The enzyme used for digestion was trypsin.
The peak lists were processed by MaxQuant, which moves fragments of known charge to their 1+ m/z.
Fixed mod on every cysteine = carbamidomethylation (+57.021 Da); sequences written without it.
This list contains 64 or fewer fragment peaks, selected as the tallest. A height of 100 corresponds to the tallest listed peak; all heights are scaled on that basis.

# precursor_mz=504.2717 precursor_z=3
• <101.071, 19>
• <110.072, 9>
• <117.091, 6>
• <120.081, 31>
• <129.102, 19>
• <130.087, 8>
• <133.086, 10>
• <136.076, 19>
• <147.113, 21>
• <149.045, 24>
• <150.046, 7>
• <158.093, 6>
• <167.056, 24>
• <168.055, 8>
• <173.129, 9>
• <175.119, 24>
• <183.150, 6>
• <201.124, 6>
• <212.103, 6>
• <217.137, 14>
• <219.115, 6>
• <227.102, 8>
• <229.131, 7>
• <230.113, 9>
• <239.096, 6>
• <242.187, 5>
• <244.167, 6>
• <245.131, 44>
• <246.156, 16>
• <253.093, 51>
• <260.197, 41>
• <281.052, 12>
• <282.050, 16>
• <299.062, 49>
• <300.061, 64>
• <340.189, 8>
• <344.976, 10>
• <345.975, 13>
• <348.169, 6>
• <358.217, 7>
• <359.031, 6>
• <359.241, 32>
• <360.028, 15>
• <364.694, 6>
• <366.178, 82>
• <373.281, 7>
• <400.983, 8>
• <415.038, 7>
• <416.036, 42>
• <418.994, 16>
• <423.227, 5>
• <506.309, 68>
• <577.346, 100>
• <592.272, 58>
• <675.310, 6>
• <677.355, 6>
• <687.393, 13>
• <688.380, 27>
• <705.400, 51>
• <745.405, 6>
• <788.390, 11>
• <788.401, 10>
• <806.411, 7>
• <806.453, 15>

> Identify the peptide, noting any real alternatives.
DHLPELTQAFLAR
Est. probability: 99%

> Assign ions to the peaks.
577.346: y5 | 366.178: b3 | 506.309: y4 | 592.272: b5 | 253.093: b2 | 705.400: y6 | 359.241: y3 | 120.081: imm(F) | 688.380: y6-NH3 | 175.119: y1 | 101.071: imm(Q) | 246.156: y2 | 806.453: y7 | 788.390: b7-H2O | 110.072: imm(H) | 230.113: internal TQ | 227.102: internal PE | 340.189: internal LPE | 806.411: b7 | 229.131: y2-NH3 | 212.103: internal TQ-H2O | 348.169: b3-H2O | 219.115: internal AF | 158.093: y1-NH3